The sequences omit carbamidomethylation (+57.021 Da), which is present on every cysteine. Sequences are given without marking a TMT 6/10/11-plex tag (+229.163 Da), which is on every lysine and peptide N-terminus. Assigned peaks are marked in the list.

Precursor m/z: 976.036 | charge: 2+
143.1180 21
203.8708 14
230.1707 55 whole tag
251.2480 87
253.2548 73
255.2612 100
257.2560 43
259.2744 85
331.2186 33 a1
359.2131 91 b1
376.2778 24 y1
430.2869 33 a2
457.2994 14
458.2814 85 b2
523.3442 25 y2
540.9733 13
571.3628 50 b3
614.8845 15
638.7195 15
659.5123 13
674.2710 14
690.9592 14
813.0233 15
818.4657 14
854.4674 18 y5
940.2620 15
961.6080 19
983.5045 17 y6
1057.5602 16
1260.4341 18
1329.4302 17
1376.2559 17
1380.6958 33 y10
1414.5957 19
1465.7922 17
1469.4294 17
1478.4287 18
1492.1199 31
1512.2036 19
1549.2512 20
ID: EVIPSVNEMEAFK
ID confidence: high
Alternatives: none found
PTMs: only the fixed ones | Calculated monoisotopic mass: 1950.0538 Da | Cleavages seen: 7 of 12 | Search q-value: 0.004 | From protein: Malate dehydrogenase (MGAL_10B049307, Q3S892) | Species: Mytilus galloprovincialis | Measured neutral mass: 1950.057 Da

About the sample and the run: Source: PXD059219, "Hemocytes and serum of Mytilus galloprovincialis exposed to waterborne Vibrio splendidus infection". Source organism: Mytilus galloprovincialis. Sample conditions: run type: fraction series; material: hemocytes; tmt mix: 5 control and 5 Vibrio splendidus infected pools; fraction: high pH fraction 4. Cleavage enzyme: trypsin. The experiment used LTQ Orbitrap Elite as its mass spectrometer.